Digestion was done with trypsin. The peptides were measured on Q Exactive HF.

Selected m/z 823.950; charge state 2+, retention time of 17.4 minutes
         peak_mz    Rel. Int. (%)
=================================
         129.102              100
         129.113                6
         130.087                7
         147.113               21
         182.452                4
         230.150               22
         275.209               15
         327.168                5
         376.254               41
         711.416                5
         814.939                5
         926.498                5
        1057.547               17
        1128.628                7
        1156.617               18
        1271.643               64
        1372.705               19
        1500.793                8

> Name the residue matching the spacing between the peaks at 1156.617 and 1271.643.
Here the gap is 115.026, a match for aspartate (D) with its residue mass of 115.027.

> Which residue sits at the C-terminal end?
It is lysine (K).

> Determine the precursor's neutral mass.
1645.885 Da, obtained as 2 × (m/z − 1.00728).

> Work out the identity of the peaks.
y1-H2O at 129.102; Imm-R at 129.113; y1-NH3 at 130.087; y1 at 147.113; TK internal at 230.150; y2 at 275.209; y3 at 376.254; b6 at 711.416; precursor-H2O²⁺ at 814.939; b9 at 926.498; b10 at 1057.547; a11 at 1128.628; b11 at 1156.617; b12 at 1271.643; b13 at 1372.705; b14 at 1500.793

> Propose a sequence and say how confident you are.
ALREQLGTGMVDTKK (confidence 0.99)

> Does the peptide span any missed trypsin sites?
Missed after R3 and K14; count 2.

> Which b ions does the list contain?
b6, b9, b10, b11, b12, b13 and b14.